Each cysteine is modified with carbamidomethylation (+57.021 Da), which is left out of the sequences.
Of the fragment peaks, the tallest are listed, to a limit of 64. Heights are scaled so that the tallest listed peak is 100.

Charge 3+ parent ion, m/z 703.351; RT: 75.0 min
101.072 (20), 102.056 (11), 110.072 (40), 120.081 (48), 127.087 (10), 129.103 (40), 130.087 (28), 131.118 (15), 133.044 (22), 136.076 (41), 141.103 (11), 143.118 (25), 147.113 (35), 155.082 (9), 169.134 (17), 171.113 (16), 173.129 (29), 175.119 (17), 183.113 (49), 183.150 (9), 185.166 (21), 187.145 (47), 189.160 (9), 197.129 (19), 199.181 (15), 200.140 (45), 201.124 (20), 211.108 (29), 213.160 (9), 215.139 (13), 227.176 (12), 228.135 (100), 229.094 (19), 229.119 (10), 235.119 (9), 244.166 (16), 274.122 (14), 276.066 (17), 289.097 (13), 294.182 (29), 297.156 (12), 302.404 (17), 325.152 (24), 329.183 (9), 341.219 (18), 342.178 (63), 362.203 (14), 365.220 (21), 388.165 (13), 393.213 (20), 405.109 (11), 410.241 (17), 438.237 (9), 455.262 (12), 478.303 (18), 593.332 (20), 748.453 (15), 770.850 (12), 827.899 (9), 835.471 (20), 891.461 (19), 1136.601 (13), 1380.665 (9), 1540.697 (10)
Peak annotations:
- 102.056: immonium E
- 120.081: immonium F
- 129.103: y1-H2O
- 130.087: y1-NH3
- 133.044: immonium C(cam)
- 147.113: y1
- 183.113: y3^2
- 199.181: internal LI-CO
- 200.140: a2
- 201.124: internal DL-CO
- 211.108: b2-NH3
- 227.176: internal LI
- 228.135: b2
- 229.094: internal NN
- 229.119: internal DL
- 274.122: internal IC
- 276.066: internal CD
- 294.182: y2
- 325.152: b3-NH3
- 341.219: internal NLI
- 342.178: b3
- 365.220: y3
- 405.109: internal CDE
- 438.237: b4-NH3
- 455.262: b4
- 478.303: y4
- 593.332: y5
- 770.850: y12^2
- 835.471: y6
- 1136.601: y9
- 1380.665: y11
- 1540.697: y12
Leading candidate: LNNLICDESDVK[+114.0429]DLAFK, 99%
Modifications: a diglycine remnant of ubiquitin on K12 | Molecular formula: C90H146N24O32S | Calculated mass: 2107.0256 Da | Measured neutral mass: 2107.031 Da

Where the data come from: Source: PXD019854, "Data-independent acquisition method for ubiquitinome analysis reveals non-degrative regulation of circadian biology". The sample is from Homo sapiens. The sample: strain: U2OS; material: cells; treatment: MG132 (proteasome inhibitor); dose: 10 µM; time: 4 h; medium: DMEM with 10% fetal bovine serum; extract: diGly (K-ε-GG) antibody enrichment; fraction: pool P1. Digestion of the proteins employed trypsin. Measured on Q Exactive (HCD).